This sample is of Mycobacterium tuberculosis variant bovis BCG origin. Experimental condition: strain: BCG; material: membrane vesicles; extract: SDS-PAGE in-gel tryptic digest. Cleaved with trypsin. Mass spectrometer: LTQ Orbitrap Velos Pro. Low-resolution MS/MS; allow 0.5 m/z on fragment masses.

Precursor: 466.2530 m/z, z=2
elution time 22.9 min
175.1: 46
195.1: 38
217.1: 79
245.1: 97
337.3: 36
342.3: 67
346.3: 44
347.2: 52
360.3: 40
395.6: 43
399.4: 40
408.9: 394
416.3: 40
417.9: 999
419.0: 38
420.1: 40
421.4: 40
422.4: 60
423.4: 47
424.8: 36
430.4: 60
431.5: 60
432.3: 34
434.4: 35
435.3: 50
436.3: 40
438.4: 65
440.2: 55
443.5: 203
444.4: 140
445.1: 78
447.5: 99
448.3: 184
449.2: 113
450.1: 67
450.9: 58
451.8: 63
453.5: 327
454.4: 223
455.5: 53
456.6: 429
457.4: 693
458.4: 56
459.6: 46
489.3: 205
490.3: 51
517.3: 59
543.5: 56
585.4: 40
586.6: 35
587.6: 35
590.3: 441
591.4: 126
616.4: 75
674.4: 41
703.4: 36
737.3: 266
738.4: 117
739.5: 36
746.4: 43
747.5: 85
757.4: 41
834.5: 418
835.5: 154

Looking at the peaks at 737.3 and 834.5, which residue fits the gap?
The two peaks differ by 97.2; this matches proline (P), residue mass 97.1.

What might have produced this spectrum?
1. PPFTAATAR (99%)

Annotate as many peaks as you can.
y_1 175.1
b_2 195.1
y_5^2 245.1
b_3 342.3
y_3 347.2
y_8-H2O^2 408.9
y_8^2 417.9
precursor-H2O^2 457.4
y_5 489.3
y_5 13C 490.3
b_6 585.4
y_6 590.3
y_6 13C 591.4
y_7 737.3
y_7 13C 738.4
b_8 757.4
y_8 834.5
y_8 13C 835.5

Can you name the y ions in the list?
y1, y3, y5, y6, y7 and y8.

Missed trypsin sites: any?
The peptide contains none.

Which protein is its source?
Protein translocase subunit SecD (secD, P9WGP1), residues 343 to 351.